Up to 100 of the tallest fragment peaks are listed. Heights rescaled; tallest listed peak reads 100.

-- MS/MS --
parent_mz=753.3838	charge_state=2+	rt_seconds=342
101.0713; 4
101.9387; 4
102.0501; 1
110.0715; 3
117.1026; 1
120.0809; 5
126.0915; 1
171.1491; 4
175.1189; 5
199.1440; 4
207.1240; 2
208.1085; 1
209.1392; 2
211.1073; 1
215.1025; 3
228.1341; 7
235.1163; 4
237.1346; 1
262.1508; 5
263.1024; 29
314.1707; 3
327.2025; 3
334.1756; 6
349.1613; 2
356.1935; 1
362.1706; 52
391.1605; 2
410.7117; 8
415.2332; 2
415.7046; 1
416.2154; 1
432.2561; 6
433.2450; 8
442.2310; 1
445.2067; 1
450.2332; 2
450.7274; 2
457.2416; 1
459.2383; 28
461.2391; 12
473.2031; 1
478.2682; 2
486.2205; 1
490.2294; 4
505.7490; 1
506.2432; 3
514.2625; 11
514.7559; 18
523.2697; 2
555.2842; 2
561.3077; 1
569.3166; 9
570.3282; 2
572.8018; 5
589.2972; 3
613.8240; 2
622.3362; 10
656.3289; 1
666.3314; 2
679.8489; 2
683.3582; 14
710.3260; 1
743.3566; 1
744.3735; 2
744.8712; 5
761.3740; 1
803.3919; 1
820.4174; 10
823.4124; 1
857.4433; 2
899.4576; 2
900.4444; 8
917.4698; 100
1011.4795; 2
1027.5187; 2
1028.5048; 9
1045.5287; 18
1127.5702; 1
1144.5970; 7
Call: FDVVQPHNHK[+42.0106]SR, probability 99%
PTMs: acetylation on K10
Theoretical neutral mass: 1504.7535 Da
Precursor error: -0.3 ppm
Matched intensity: 90%
Bond coverage: 11 of 11
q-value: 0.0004
From protein: L-glutamate gamma-semialdehyde dehydrogenase (SCO5520, Q8CJR1)
Position in protein: 58-69
Observed mass: 1504.753 Da
Residues whose order the peaks leave open: none
Ion assignments: 101.0713 is immonium Q; 110.0715 is immonium H; 120.0809 is immonium F; 126.0915 is immonium K(ac)-NH3; 171.1491 is int(VV-CO); 175.1189 is y1; 199.1440 is int(VV); 215.1025 is int(DV); 228.1341 is int(VQ); 262.1508 is y2; 263.1024 is b2; 314.1707 is int(DVV); 327.2025 is int(VVQ); 334.1756 is a3; 349.1613 is int(PHN); 362.1706 is b3; 410.7117 is y6 2+; 415.2332 is y3-NH3; 432.2561 is y3; 433.2450 is a4; 442.2310 is int(DVVQ); 450.2332 is y7-H2O 2+; 450.7274 is y7-NH3 2+; 459.2383 is y7 2+; 461.2391 is b4; 486.2205 is int(PHNH); 514.2625 is y8-H2O 2+; 514.7559 is y8-NH3 2+; 523.2697 is y8 2+; 569.3166 is y4; 572.8018 is y9 2+; 589.2972 is b5; 613.8240 is y10-NH3 2+; 622.3362 is y10 2+; 656.3289 is int(PHNHK[+42.0106]); 666.3314 is b11 2+; 679.8489 is y11 2+; 683.3582 is y5; 743.3566 is int(PHNHK[+42.0106]S); 744.3735 is precursor-H2O 2+; 744.8712 is precursor-NH3 2+; 803.3919 is y6-NH3; 820.4174 is y6; 823.4124 is b7; 899.4576 is y7-H2O; 900.4444 is y7-NH3; 917.4698 is y7; 1027.5187 is y8-H2O; 1028.5048 is y8-NH3; 1045.5287 is y8; 1127.5702 is y9-NH3; 1144.5970 is y9

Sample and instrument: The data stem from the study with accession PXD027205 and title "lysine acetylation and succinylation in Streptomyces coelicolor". The sample derives from Streptomyces coelicolor. Sample conditions: strain: M145; material: mycelium cells; medium: TSB with 50 mM glucose; time: log phase, 2 days. Proteins were digested with trypsin. Instrument used: Q Exactive HF-X. Fragmentation used: HCD.